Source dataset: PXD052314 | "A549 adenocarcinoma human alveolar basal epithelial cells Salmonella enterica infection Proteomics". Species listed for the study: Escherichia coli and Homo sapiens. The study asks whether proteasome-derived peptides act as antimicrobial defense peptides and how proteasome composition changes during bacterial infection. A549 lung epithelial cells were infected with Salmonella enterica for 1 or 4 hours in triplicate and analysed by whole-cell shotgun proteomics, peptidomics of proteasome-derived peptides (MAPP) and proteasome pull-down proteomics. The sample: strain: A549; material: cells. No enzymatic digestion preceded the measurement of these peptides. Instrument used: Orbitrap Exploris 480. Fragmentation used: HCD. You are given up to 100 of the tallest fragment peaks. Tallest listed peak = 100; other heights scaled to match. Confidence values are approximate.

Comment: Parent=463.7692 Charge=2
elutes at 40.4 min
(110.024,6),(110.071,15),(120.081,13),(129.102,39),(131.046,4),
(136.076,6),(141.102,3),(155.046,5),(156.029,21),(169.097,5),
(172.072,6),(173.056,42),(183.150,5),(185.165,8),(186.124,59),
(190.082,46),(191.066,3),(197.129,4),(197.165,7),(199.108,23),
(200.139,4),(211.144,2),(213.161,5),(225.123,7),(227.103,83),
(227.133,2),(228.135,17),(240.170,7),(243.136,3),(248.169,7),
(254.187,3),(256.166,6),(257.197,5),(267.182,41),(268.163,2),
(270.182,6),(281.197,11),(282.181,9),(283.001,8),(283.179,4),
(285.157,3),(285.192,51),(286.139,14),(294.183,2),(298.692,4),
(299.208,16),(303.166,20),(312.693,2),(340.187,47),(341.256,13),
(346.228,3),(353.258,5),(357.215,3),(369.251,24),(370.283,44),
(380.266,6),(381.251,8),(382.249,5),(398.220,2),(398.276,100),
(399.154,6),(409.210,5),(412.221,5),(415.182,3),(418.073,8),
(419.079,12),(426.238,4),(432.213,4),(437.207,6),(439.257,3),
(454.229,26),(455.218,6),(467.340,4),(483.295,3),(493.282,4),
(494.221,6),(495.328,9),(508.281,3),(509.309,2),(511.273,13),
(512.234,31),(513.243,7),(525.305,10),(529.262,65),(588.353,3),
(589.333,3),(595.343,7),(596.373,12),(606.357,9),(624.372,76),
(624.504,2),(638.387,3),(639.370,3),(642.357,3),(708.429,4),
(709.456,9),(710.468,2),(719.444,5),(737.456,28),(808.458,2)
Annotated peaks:
190.082: y2
303.166: y3
432.213: y4
529.262: y5
186.124: b2
285.192: b3
398.276: b4
495.328: b5
248.169: b5 2+
624.372: b6
312.693: b6 2+
737.456: b7
172.072: y2-H2O
173.056: y2-NH3
285.157: y3-H2O
286.139: y3-NH3
415.182: y4-NH3
512.234: y5-NH3
169.097: b2-NH3
267.182: b3-H2O
268.163: b3-NH3
380.266: b4-H2O
381.251: b4-NH3
606.357: b6-H2O
719.444: b7-H2O
257.197: a3
370.283: a4
596.373: a6
709.456: a7
183.150: internal IP-CO
185.165: internal VI-CO
199.108: internal PE-CO
200.139: internal LN-CO
211.144: internal IP
213.161: internal VI
225.123: internal EL-H2O
227.103: internal PE
228.135: internal LN
243.136: internal EL
340.187: internal IPE
341.256: internal KVI
439.257: internal VIPE
454.229: internal PELN
Likeliest peptide: GKVIPELNG, probability 50%; alternatively GKVLPELNG, probability 50%
These differ only by I and L, which have the same mass.